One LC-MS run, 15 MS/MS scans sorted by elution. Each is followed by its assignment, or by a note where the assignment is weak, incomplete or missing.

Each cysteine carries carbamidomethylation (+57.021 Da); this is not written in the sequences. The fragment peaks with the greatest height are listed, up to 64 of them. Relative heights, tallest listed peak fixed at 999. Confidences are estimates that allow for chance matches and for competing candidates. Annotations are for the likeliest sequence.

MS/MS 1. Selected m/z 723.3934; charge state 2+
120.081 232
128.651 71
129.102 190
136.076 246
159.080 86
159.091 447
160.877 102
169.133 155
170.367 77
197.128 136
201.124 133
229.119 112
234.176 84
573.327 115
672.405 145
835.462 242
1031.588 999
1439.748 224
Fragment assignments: [(573.33, "y5"), (672.41, "y6"), (835.46, "y7"), (1031.59, "y9"), (229.12, "b2"), (201.12, "a2"), (169.13, "internal PV-CO"), (197.13, "internal PV"), (136.08, "immonium Y"), (159.09, "immonium W")]
Candidate: EVWPVYVLDVAR - probable
Modified residues: none; Backbone bonds with an ion: 5 of 11; Order taken from the database: E1-V2, P4-V5, L8-R12

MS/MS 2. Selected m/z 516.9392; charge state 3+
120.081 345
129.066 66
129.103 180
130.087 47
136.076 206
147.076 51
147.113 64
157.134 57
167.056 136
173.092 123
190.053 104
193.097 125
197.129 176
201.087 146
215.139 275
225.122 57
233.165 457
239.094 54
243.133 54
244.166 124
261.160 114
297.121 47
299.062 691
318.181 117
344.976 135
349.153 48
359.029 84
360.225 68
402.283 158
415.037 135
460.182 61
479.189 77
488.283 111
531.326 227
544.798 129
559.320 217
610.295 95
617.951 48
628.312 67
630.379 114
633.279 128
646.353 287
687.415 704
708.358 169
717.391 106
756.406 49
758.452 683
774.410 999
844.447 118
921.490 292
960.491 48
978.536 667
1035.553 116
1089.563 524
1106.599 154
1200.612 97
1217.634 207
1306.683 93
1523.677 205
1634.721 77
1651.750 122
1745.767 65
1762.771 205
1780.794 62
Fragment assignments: [(147.11, "y1"), (402.28, "y3"), (531.33, "y4"), (687.42, "y6"), (758.45, "y7"), (978.54, "y9"), (1106.60, "y10"), (1306.68, "y12"), (243.13, "b2"), (129.10, "y1-H2O"), (130.09, "y1-NH3"), (1089.56, "y10-NH3"), (544.80, "y10-H2O^2"), (1217.63, "y11-H2O"), (225.12, "b2-H2O"), (215.14, "a2"), (349.15, "internal QGY"), (136.08, "immonium Y")]
Candidate: ELAEQGYAGVEVRK - confident
Modified residues: none; Backbone bonds with an ion: 8 of 13; Order taken from the database: E1-L2, A3-E4, G6-Y7, G9-V10, V12-R13

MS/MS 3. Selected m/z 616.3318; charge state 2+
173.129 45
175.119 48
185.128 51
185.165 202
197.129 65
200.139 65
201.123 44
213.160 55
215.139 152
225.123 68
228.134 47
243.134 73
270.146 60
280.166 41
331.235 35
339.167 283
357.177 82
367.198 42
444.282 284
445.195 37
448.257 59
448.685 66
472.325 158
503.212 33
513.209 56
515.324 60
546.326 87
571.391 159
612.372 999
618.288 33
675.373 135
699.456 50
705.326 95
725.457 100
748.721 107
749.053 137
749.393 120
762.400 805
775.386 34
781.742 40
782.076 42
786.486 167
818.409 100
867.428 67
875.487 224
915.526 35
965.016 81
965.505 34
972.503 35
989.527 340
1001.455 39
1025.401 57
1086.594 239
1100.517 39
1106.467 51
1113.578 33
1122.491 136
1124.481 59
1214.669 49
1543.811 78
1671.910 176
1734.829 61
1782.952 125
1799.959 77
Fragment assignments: [(331.24, "y3"), (546.33, "y5"), (675.37, "y6"), (762.40, "y7"), (875.49, "y8"), (989.53, "y9"), (243.13, "b2"), (357.18, "b3"), (972.50, "y9-NH3"), (225.12, "b2-H2O"), (339.17, "b3-H2O"), (215.14, "a2")]
Candidate: ELNLSESQAIK - confident
Modified residues: none; Backbone bonds with an ion: 6 of 10; Order taken from the database: E1-L2, S7-Q8, A9-K11

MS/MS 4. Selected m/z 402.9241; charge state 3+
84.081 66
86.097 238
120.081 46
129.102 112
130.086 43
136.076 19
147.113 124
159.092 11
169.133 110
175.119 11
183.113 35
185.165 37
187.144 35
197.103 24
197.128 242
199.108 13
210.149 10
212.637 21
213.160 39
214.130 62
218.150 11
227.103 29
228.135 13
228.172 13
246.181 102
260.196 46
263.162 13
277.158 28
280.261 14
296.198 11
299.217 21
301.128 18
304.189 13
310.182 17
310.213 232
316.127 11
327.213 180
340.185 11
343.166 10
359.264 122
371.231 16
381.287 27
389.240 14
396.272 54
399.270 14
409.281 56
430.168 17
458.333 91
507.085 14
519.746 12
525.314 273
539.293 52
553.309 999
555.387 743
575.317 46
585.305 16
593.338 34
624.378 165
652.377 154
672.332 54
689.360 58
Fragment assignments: [(147.11, "y1"), (246.18, "y2"), (359.26, "y3"), (458.33, "y4"), (555.39, "y5"), (214.13, "b2"), (327.21, "b3"), (212.64, "b4^2"), (553.31, "b5"), (277.16, "b5^2"), (652.38, "b6"), (129.10, "y1-H2O"), (130.09, "y1-NH3"), (228.17, "y2-H2O"), (197.10, "b2-NH3"), (299.22, "a3"), (525.31, "a5"), (624.38, "a6"), (169.13, "internal VP-CO"), (185.17, "internal VI-CO"), (197.13, "internal VP"), (199.11, "internal PE-CO"), (213.16, "internal VI"), (227.10, "internal PE"), (296.20, "internal VPV"), (310.21, "internal PVI"), (340.19, "internal LPE"), (409.28, "internal VPVI"), (84.08, "immonium K-NH3"), (86.10, "immonium L/I")]
Candidate: GRLPEVPVIVK - confident
Modified residues: none; Backbone bonds with an ion: 9 of 10; Order taken from the database: G1-R2

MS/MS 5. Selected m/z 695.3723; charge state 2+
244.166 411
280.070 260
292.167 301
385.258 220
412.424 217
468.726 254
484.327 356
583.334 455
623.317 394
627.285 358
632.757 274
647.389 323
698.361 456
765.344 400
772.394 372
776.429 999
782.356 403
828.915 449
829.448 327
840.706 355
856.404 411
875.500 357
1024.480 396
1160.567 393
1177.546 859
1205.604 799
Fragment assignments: [(772.39, "y7"), (875.50, "b8"), (698.36, "y6-NH3")]
Candidate: LIDYIGSLNPER - possible

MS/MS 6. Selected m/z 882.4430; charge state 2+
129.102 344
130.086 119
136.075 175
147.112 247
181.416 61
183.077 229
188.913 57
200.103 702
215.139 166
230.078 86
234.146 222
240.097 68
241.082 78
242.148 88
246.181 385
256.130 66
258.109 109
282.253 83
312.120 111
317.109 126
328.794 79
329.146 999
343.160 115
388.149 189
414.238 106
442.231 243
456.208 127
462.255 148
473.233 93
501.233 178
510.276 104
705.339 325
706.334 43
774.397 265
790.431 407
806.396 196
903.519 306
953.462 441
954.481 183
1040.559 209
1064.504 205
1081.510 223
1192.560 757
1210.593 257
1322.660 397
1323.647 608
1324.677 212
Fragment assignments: [(147.11, "y1"), (234.15, "y2"), (462.26, "y4"), (705.34, "y6"), (806.40, "y7"), (953.46, "y8"), (1081.51, "y9"), (1322.66, "y11"), (200.10, "b2"), (329.15, "b3"), (442.23, "b4"), (129.10, "y1-H2O"), (130.09, "y1-NH3"), (1064.50, "y9-NH3"), (1192.56, "y10-NH3"), (183.08, "b2-NH3"), (312.12, "b3-NH3"), (414.24, "a4"), (240.10, "internal QE-H2O"), (242.15, "internal LQ"), (258.11, "internal QE")]
Candidate: AQEILQQFTNEDLSK - confident
Modified residues: none; Backbone bonds with an ion: 10 of 14; Order taken from the database: A1-Q2, L5-Q6, N10-E11, D12-L13

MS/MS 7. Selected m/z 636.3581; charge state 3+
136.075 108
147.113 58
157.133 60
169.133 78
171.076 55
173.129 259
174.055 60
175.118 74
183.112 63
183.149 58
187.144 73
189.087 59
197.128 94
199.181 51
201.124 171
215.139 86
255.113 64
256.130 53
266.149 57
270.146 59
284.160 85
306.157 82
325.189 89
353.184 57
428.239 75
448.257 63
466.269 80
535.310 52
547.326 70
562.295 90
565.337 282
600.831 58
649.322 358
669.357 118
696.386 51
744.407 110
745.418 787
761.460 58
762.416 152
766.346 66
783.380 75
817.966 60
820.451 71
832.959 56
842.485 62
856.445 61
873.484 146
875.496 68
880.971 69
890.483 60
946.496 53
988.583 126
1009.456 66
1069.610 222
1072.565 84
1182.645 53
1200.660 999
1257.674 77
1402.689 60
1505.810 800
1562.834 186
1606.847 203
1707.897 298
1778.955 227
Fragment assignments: [(175.12, "y1"), (547.33, "y5"), (745.42, "y7"), (873.48, "y8"), (1069.61, "y10"), (535.31, "y10^2"), (856.45, "y8-NH3"), (428.24, "y8-H2O^2"), (256.13, "b3-H2O"), (353.18, "b4-H2O"), (820.45, "b9-H2O")]
Candidate: SSVPPASLVPVQPTALTSR - probable
Modified residues: none; Backbone bonds with an ion: 5 of 18; Order taken from the database: S1-V9, P10-V11, P13-T14, A15-S18

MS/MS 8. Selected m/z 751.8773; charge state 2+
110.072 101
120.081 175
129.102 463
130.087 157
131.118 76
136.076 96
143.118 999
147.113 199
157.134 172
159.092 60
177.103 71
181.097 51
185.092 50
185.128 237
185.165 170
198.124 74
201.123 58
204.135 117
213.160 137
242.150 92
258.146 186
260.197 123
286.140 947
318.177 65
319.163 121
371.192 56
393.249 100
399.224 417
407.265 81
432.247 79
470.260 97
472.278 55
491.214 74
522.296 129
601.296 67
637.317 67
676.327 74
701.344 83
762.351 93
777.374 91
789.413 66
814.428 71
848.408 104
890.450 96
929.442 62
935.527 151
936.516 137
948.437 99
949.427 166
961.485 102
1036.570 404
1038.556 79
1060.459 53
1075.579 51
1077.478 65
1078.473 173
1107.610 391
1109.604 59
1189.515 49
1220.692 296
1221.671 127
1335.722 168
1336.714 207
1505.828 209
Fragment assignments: [(147.11, "y1"), (204.14, "y2"), (318.18, "y3"), (762.35, "y7"), (948.44, "y8"), (1077.48, "y9"), (185.13, "b2"), (129.10, "y1-H2O"), (130.09, "y1-NH3"), (1060.46, "y9-NH3"), (157.13, "a2"), (159.09, "immonium W")]
Candidate: LALQEWSEDLNGK - probable
Modified residues: none; Backbone bonds with an ion: 7 of 12; Order taken from the database: L1-A2, L3-Q4, S7-L10

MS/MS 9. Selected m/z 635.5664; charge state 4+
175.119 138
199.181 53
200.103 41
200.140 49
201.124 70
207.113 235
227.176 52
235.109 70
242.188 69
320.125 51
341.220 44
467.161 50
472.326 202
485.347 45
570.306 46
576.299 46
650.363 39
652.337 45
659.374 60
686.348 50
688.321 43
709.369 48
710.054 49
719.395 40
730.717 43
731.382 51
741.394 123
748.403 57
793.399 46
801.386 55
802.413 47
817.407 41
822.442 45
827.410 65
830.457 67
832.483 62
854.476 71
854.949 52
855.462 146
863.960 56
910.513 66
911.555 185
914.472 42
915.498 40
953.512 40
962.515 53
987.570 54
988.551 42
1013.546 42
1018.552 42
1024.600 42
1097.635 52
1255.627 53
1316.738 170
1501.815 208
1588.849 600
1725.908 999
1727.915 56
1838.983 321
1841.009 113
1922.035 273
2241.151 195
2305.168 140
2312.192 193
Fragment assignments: [(175.12, "y1"), (472.33, "y4"), (1316.74, "y11"), (1501.82, "y13"), (1588.85, "y14"), (1725.91, "y15"), (1838.98, "y16"), (730.72, "y19^3"), (2305.17, "y20"), (235.11, "b2"), (650.36, "y11-NH3^2"), (854.95, "y15-NH3^2"), (1922.04, "y17-CH4SO"), (2241.15, "y20-CH4SO"), (2312.19, "y21-CH4SO"), (207.11, "a2"), (320.13, "internal DGF"), (467.16, "internal DGFM(ox)")]
Candidate: YADGFM(ox)IHSGQPTRDFIDIAIR - probable
Modified residues: oxidation on M6; Backbone bonds with an ion: 9 of 21; Order taken from the database: Y1-A2, G4-M6, G10-Q11, P12-D18, I19-I21

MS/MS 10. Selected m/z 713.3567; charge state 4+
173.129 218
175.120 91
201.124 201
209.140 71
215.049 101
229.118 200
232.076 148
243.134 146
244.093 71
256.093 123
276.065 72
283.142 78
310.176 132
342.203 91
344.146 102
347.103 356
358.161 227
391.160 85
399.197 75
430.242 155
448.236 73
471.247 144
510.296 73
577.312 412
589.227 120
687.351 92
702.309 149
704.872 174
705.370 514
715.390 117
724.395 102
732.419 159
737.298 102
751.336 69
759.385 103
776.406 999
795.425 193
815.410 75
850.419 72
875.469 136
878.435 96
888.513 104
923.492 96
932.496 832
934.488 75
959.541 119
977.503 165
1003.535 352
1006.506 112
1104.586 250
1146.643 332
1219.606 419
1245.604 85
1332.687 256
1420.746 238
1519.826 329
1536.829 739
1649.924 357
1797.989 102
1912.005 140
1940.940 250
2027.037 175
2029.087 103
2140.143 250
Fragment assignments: [(310.18, "y2"), (510.30, "y4"), (724.40, "y6"), (795.43, "y7"), (923.49, "y8"), (201.12, "b2"), (878.44, "b16^2"), (1006.51, "y9-H2O"), (687.35, "b6-NH3"), (173.13, "a2")]
Candidate: SLNEFLADKSYIDGTTATQADVTVYK - probable
Modified residues: none; Backbone bonds with an ion: 7 of 25; Order taken from the database: S1-L2, N3-T16, A17-T18, D21-V22, T23-V24, Y25-K26

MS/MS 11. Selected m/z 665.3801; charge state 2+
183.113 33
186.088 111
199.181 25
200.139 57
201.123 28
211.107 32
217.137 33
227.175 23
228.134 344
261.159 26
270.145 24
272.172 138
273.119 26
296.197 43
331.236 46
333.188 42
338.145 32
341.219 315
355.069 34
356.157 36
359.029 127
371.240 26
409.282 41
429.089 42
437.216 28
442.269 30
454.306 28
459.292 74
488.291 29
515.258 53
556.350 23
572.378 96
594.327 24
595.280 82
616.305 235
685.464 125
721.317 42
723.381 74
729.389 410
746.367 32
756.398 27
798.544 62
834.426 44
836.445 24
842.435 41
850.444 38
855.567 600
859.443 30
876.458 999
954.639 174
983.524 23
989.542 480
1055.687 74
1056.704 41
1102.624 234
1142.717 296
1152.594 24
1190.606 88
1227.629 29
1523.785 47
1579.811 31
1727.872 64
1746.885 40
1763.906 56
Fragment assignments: [(272.17, "y2"), (515.26, "y4"), (616.31, "y5"), (729.39, "y6"), (876.46, "y7"), (989.54, "y8"), (1102.62, "y9"), (228.13, "b2"), (341.22, "b3"), (454.31, "b4"), (211.11, "b2-NH3"), (200.14, "a2"), (199.18, "internal LL-CO"), (227.18, "internal LL"), (261.16, "internal LF"), (488.29, "internal NLLF")]
Candidate: LNLLFITNEPR - confident
Modified residues: none; Backbone bonds with an ion: 7 of 10; Order taken from the database: L1-N2, N8-E9, P10-R11

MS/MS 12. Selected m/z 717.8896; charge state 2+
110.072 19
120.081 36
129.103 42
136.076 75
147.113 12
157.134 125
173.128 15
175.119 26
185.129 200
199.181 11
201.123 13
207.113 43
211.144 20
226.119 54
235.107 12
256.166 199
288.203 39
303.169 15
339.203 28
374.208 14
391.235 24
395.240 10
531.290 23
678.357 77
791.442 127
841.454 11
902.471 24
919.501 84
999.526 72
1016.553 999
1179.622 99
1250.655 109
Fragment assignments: [(175.12, "y1"), (288.20, "y2"), (531.29, "y4"), (678.36, "y5"), (791.44, "y6"), (919.50, "y7"), (1016.55, "y8"), (1179.62, "y9"), (1250.66, "y10"), (185.13, "b2"), (256.17, "b3"), (902.47, "y7-NH3"), (999.53, "y8-NH3"), (157.13, "a2"), (207.11, "internal AY-CO"), (226.12, "internal PQ"), (235.11, "internal AY"), (339.20, "internal PQL"), (120.08, "immonium F"), (136.08, "immonium Y")]
Candidate: AIAYPQLFNELR - confident
Modified residues: none; Backbone bonds with an ion: 9 of 11; Order taken from the database: A1-I2, N9-E10

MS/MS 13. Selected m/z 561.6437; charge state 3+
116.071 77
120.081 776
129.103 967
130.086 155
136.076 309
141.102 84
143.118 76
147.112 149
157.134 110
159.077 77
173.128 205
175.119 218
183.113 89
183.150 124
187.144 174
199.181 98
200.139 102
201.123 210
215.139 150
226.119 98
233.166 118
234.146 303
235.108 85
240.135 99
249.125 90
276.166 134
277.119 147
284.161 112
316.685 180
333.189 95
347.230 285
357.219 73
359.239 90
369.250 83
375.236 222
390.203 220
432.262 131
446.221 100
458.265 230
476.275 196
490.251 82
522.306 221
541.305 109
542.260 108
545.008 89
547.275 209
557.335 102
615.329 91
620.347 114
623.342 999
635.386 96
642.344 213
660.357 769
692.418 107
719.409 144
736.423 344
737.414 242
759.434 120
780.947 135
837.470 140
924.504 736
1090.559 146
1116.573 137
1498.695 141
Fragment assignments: [(147.11, "y1"), (234.15, "y2"), (347.23, "y3"), (476.28, "y4"), (623.34, "y5"), (736.42, "y6"), (837.47, "y7"), (924.50, "y8"), (446.22, "b4"), (547.28, "b5"), (660.36, "b6"), (759.43, "b7"), (129.10, "y1-H2O"), (130.09, "y1-NH3"), (458.27, "y4-H2O"), (719.41, "y6-NH3"), (642.34, "b6-H2O"), (173.13, "internal LS-CO"), (183.11, "internal LS-H2O"), (187.14, "internal TL-CO"), (201.12, "internal LS"), (215.14, "internal TL"), (249.13, "internal FE-CO"), (277.12, "internal FE"), (390.20, "internal LFE"), (120.08, "immonium F")]
Candidate: TTKDTLVSTLFELSK - confident
Modified residues: none; Backbone bonds with an ion: 11 of 14; Order taken from the database: T1-D4

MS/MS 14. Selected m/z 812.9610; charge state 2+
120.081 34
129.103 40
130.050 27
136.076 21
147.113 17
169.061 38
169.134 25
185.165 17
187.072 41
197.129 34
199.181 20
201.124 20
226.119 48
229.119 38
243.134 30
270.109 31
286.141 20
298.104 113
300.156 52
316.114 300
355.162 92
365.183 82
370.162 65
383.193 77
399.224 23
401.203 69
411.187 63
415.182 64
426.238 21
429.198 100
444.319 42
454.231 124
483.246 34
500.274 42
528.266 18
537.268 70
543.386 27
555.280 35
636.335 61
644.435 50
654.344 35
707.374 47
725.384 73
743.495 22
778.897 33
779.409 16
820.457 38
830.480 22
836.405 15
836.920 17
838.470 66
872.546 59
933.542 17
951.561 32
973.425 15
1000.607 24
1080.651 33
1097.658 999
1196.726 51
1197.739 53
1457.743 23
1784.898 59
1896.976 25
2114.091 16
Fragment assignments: [(147.11, "y1"), (444.32, "y4"), (543.39, "y5"), (644.44, "y6"), (872.55, "y8"), (1000.61, "y9"), (1097.66, "y10"), (1196.73, "y11"), (187.07, "b2"), (316.11, "b3"), (429.20, "b4"), (528.27, "b5"), (129.10, "y1-H2O"), (169.06, "b2-H2O"), (298.10, "b3-H2O"), (411.19, "b4-H2O"), (401.20, "a4"), (500.27, "a5"), (169.13, "internal VP-CO"), (197.13, "internal VP"), (201.12, "internal VT"), (226.12, "internal PQ"), (229.12, "internal EV"), (243.13, "internal EI"), (300.16, "internal GEI"), (355.16, "internal PQE"), (399.22, "internal GEIV"), (454.23, "internal VPQE"), (555.28, "internal PQEVT"), (654.34, "internal PQEVTV"), (1197.74, "y11+i")]
Candidate: EGEIVPQEVTVALLK - confident
Modified residues: none; Backbone bonds with an ion: 10 of 14; Order taken from the database: E1-G2, E8-V9, A12-L14

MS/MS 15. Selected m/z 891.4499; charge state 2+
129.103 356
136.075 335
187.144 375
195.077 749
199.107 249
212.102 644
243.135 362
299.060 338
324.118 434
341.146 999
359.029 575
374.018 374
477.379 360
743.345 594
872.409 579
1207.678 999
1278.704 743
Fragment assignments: [(1207.68, "y11"), (1278.70, "y12"), (212.10, "b2"), (341.15, "b3"), (129.10, "y1-H2O"), (195.08, "b2-NH3"), (324.12, "b3-NH3"), (743.35, "b7-H2O"), (243.14, "internal IE"), (136.08, "immonium Y")]
Candidate: NPEYASVIDVAIEYAK - probable
Modified residues: none; Backbone bonds with an ion: 4 of 15; Order taken from the database: N1-P2, S6-K16

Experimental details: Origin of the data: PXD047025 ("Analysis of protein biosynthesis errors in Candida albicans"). organism=Candida albicans. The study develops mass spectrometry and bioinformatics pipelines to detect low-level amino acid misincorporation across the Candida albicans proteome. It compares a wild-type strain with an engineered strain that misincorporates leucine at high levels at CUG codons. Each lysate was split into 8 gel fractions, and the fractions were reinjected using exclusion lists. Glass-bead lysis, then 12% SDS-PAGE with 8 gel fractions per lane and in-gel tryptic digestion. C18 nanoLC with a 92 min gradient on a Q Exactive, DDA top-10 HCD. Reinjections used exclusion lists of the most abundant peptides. Recorded for this sample: strain: T0; genotype: wild type; material: cells; medium: YPD; time: exponential phase (OD 1.0-1.5). The sample was digested using trypsin. Instrument of acquisition: Q Exactive.